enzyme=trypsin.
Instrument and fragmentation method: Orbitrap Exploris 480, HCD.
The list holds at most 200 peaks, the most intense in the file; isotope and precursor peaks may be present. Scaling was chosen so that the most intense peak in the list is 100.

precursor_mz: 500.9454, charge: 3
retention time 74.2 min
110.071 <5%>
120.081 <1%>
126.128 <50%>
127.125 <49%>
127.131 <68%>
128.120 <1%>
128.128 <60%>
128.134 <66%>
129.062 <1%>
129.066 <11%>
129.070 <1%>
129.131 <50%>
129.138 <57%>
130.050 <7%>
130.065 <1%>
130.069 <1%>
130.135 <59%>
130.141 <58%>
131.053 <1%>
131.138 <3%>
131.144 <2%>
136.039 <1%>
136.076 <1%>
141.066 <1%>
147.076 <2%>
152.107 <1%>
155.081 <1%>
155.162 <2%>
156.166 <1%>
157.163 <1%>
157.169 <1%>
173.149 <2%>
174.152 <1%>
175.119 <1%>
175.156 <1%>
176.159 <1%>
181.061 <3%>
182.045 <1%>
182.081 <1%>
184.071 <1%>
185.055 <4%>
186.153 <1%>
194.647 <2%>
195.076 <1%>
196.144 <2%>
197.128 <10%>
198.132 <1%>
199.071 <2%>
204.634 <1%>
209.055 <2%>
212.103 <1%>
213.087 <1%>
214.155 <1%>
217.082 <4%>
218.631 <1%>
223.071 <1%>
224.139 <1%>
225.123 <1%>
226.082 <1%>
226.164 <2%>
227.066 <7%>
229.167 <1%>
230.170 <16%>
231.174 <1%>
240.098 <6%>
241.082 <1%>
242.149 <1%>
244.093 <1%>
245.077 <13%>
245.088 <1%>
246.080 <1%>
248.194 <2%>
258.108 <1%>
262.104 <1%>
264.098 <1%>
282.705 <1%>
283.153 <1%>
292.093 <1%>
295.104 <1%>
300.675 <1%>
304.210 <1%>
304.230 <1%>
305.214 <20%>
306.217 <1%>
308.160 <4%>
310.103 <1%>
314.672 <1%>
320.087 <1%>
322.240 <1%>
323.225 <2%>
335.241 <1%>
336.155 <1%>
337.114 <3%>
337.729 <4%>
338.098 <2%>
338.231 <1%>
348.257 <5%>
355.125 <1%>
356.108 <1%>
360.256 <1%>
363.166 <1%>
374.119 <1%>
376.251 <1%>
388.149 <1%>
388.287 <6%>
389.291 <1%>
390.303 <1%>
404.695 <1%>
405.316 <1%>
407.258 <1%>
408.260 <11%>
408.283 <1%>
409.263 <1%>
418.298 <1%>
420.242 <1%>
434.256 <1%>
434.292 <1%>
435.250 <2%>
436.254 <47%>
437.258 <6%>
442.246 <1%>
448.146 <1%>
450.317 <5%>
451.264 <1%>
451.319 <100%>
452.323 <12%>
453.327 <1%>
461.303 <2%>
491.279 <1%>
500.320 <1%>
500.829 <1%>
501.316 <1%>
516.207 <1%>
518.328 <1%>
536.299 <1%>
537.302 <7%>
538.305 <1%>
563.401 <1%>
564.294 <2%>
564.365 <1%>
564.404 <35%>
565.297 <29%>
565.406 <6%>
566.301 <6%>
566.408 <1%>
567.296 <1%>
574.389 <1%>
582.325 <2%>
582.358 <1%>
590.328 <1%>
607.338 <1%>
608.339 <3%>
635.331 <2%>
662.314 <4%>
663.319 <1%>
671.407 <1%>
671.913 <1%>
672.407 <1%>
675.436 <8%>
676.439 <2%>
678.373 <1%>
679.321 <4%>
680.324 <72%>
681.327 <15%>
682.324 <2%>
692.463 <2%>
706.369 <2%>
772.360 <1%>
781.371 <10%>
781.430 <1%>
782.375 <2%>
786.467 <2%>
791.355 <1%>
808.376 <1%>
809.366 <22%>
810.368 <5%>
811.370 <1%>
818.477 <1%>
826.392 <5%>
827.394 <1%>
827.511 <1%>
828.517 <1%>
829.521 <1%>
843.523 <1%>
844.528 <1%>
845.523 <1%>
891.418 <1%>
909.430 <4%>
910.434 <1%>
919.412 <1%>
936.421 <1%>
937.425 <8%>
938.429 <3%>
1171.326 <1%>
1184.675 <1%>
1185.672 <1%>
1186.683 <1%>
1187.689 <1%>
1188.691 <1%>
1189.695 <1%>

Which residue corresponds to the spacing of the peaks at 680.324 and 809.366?
The match is glutamate (E): gap 129.042, residue mass 129.043.

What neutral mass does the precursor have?
Using (m/z − 1.00728) × 3, the mass is 1499.814 Da.

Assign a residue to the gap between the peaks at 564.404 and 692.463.
For a gap of 128.059, the match is glutamine (Q), with residue mass 128.059.

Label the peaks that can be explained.
451.32 y1 +K(+304.21), 226.16 y1++, 564.40 y2 +L, 282.71 y2++, 692.46 y3 +Q, 436.25 b1 +(+304.21)-M, 565.30 b2 +E, 680.32 b3 +D, 809.37 b4 +E, 937.43 b5 +Q, 434.29 y1-NH3, 675.44 y3-NH3, 662.31 b3-H2O, 791.36 b4-H2O, 919.41 b5-H2O, 408.26 a1, 537.30 a2, 781.37 a4, 909.43 a5, 214.16 QL-CO internal, 217.08 ED-CO internal, 227.07 ED-H2O internal, 240.10 EQ-H2O internal, 242.15 QL internal, 245.08 ED internal, 258.11 EQ internal, 356.11 EDE-H2O internal, 374.12 EDE internal, 305.21 tag ion, 126.13 reporter, 127.13 reporter, 127.13 reporter, 128.13 reporter, 128.13 reporter, 129.13 reporter, 129.14 reporter, 130.14 reporter, 130.14 reporter, 131.14 reporter, 131.14 reporter, 246.08 ED internal iso1, 306.22 tag ion iso1, 409.26 a1 iso1, 437.26 b1 iso1, 452.32 y1 iso1, 453.33 y1 iso2, 538.31 a2 iso1, 565.41 y2 iso1, 566.30 b2 iso1, 566.41 y2 iso2, 663.32 b3-H2O iso1, 676.44 y3-NH3 iso1, 681.33 b3 iso1, 682.32 b3 iso2, 782.38 a4 iso1, 810.37 b4 iso1, 811.37 b4 iso2, 910.43 a5 iso1, 938.43 b5 iso1

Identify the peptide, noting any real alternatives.
(+304.21)-MEDEQLK(+304.21) - 99%

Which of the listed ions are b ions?
b1, b2, b3, b4 and b5.

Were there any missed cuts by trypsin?
No missed sites.